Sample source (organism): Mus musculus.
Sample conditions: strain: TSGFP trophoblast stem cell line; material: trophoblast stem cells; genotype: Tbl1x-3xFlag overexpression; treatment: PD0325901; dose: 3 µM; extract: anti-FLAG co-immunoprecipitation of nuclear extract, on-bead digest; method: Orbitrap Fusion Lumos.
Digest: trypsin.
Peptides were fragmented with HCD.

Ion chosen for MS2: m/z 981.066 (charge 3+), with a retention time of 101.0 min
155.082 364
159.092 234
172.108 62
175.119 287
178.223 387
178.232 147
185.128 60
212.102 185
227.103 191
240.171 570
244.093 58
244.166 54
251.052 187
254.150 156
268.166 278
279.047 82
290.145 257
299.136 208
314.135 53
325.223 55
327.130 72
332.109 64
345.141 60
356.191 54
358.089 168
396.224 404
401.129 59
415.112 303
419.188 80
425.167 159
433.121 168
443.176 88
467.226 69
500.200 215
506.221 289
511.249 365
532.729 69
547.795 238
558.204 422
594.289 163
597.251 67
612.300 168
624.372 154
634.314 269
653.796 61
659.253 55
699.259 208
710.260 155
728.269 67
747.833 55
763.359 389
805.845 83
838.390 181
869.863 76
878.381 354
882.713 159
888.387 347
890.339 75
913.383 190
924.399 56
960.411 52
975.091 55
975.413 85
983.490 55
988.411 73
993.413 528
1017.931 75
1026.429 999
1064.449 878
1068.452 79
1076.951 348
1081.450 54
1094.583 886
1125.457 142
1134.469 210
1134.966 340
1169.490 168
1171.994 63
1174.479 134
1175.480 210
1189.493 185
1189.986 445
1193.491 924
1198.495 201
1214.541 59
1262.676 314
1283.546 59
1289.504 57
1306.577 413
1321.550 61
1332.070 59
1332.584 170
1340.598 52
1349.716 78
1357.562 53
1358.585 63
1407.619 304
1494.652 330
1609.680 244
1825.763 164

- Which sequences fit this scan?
  EC(mmts)PGIQDTPESEDSTLEADDEKSEDR
Assignment confidence: high

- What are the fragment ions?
  155.08 int. PG, 175.12 y1, 227.10 int. PE, 244.09 int. QD, 251.05 a2, 268.17 int. PGI, 279.05 b2, 290.15 y2, 314.14 int. DTP, 327.13 int. QDT-H2O, 332.11 int. SED, 345.14 int. QDT, 358.09 b3-H2O, 396.22 int. PGIQ, 415.11 b4-H2O, 419.19 y3, 433.12 b4, 443.18 int. DTPE, 506.22 y4, 511.25 int. PGIQD, 532.73 y9++, 558.20 int. PESED, 597.25 y10++, 612.30 int. PGIQDT, 634.31 y5, 653.80 y11++, 747.83 y13++, 763.36 y6, 869.86 y15++, 878.38 y7, 888.39 y24+++, 890.34 b8, 913.38 y16++, 993.41 y8, 1026.43 y18++, 1064.45 y9, 1068.45 y19-NH3++, 1076.95 y19++, 1125.46 y20-H2O++, 1134.47 y20++, 1134.97 y20++ M+1, 1175.48 y10-H2O, 1189.49 y21-H2O++, 1189.99 y21-NH3++, 1193.49 y10, 1198.50 y21++, 1283.55 y23++, 1306.58 y11, 1332.07 y24++, 1407.62 y12, 1494.65 y13, 1609.68 y14, 1825.76 y16